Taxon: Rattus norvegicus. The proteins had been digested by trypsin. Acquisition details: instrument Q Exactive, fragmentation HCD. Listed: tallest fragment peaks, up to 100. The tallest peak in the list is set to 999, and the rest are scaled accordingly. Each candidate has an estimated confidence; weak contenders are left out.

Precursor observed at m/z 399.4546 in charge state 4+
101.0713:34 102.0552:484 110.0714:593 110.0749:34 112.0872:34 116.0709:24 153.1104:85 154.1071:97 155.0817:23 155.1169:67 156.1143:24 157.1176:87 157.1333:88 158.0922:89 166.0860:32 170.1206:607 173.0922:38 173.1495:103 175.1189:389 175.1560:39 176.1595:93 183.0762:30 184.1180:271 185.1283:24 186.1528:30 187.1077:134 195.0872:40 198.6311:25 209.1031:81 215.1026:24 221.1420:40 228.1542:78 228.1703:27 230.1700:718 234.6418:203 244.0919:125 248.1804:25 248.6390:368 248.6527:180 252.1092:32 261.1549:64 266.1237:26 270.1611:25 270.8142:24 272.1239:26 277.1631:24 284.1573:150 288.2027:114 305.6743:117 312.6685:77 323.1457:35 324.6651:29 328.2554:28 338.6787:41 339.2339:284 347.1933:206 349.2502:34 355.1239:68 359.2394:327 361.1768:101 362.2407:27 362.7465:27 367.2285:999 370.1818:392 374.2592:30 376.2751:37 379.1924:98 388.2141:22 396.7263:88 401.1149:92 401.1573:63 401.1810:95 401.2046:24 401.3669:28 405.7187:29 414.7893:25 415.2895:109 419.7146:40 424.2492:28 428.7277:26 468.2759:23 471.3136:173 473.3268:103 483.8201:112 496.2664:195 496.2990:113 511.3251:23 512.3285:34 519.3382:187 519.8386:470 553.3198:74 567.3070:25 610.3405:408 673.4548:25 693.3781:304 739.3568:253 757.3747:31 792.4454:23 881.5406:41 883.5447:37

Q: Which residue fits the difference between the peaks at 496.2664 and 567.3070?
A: The separation is 71.0406, consistent with alanine (A) at residue mass 71.0371.

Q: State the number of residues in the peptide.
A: The peptide has 13 residues.

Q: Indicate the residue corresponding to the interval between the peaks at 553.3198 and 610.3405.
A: A gap of 57.0207 fits glycine (G), residue mass 57.0215.

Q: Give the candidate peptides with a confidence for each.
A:
1) (+229.16)-HEAGDVM(+15.99)GGHAIR [secure, 99%]

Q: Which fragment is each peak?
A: 102.0552 Imm-E | 110.0714 Imm-H | 112.0872 Imm-R-NH3 | 157.1333 int AI-CO | 158.0922 y1-NH3 | 175.1189 y1 | 184.1180 b1²⁺ | 185.1283 int AI | 187.1077 int DV-CO | 195.0872 int GH | 209.1031 int HA | 215.1026 int DV | 230.1700 whole tag | 244.0919 int AGD | 248.6390 b2²⁺ | 248.6527 y4²⁺ | 252.1092 int GGH | 266.1237 int GHA | 272.1239 int GDV | 277.1631 y5²⁺ | 284.1573 b3²⁺ | 288.2027 y2 | 305.6743 y6²⁺ | 312.6685 b4²⁺ | 323.1457 int GGHA | 339.2339 a1 | 347.1933 y7-CH4SO²⁺ | 359.2394 y3 | 361.1768 b5-H2O²⁺ | 367.2285 b1 | 370.1818 b5²⁺ | 379.1924 y7²⁺ | 396.7263 y8-CH4SO²⁺ | 419.7146 b6²⁺ | 428.7277 y8²⁺ | 468.2759 a2 | 496.2664 b2 | 496.2990 y4 | 553.3198 y5 | 567.3070 b3 | 610.3405 y6 | 693.3781 y7-CH4SO | 739.3568 b5 | 757.3747 y7 | 792.4454 y8-CH4SO